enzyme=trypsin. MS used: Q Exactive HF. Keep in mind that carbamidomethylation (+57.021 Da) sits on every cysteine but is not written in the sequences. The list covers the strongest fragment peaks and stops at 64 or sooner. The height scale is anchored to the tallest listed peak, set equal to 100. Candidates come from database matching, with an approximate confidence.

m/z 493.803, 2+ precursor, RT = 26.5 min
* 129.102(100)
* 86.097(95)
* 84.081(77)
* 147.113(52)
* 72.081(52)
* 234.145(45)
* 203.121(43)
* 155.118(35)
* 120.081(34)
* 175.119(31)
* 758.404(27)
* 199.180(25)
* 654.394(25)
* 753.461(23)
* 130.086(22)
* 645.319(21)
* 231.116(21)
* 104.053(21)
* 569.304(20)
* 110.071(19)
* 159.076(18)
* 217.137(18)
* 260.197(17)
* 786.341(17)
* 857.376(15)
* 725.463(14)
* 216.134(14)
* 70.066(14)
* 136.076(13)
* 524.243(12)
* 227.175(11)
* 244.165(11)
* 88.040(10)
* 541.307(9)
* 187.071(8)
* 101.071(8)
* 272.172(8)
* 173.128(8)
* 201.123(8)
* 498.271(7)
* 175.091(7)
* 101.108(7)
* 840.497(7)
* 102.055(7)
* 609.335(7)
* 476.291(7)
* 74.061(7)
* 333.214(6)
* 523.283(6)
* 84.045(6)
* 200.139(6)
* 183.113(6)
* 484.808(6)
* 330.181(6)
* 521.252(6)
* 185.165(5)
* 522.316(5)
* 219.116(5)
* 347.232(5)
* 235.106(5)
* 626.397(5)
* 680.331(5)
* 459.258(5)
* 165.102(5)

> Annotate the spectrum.
147.113: y1 +K
234.145: y2 +S
333.214: y3 +V
541.307: b5
654.394: b6 +L
753.461: b7 +V
840.497: b8 +S
129.102: y1-H2O
130.086: y1-NH3
216.134: y2-H2O
626.397: a6
725.463: a7
70.066: imm(P)
72.081: imm(V)
84.081: imm(K-NH3)
86.097: imm(L/I)
101.108: imm(K)

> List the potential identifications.
RLPSSLVSK
Probability: 0.99

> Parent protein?
Phosrestin-1 (A0A7M7GE38), residues 187 to 195.

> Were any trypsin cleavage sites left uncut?
Uncut after R1; total 1.

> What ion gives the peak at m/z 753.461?
The m/z 753.461 peak is b7, meaning the first 7 residues (RLPSSLV), charge 1+.

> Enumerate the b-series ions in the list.
b5, b6, b7 and b8.